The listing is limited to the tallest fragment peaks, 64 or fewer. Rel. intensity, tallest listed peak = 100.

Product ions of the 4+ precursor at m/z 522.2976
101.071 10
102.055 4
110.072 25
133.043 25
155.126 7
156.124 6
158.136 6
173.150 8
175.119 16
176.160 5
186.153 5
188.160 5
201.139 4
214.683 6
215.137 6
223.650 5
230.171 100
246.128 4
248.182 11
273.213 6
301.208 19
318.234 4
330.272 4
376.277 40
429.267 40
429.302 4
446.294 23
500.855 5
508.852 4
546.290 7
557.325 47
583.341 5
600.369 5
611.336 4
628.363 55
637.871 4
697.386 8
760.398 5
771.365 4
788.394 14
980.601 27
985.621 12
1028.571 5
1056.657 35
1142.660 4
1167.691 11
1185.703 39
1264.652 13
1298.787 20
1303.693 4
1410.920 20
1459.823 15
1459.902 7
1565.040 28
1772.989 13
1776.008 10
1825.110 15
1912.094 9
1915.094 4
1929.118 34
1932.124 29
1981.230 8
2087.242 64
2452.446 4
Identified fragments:
| m/z | ion |
|---|---|
| 376.277 | y1 |
| 985.621 | y4 |
| 1056.657 | y5 |
| 1185.703 | y6 |
| 1298.787 | y7 |
| 301.208 | b1 |
| 429.267 | b2 |
| 557.325 | b3 |
| 628.363 | b4 |
| 788.394 | b5 |
| 1167.691 | y6-18 |
| 611.336 | b4-17 |
| 771.365 | b5-17 |
| 273.213 | a1 |
| 600.369 | a4 |
| 760.398 | a5 |
| 101.071 | Q immonium |
| 102.055 | E immonium |
| 110.072 | H immonium |
| 133.043 | C(cam) immonium |
| 230.171 | whole tag |
Proposed sequence: [+229.1629]-AQQAC[+57.0215]IEAK[+229.1629]HDK[+229.1629]
Estimated confidence: 0.99
Modifications: a TMT 6/10/11-plex tag on the N-terminus, carbamidomethylation on C5, a TMT 6/10/11-plex tag on K9 and a TMT 6/10/11-plex tag on K12
Monoisotopic mass: 2085.1609 Da
Mass error: +0.2 ppm
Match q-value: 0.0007
Protein match: E3 ubiquitin-protein ligase CHIP (STUB1, Q9UNE7)
Location: 195-206
Taxon: Homo sapiens

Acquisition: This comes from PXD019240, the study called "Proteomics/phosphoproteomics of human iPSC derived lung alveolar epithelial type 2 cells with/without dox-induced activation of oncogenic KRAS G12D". Taxon: Homo sapiens. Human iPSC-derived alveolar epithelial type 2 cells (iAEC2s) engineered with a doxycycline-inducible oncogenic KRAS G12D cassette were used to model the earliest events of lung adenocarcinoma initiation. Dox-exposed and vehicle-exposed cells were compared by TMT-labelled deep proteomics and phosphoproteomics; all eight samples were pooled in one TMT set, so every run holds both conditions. Enzyme used for proteolysis: trypsin. Which instrument? Q Exactive HF-X. Multiply charged fragments may be listed at their singly charged m/z, since the data were charge-deconvoluted.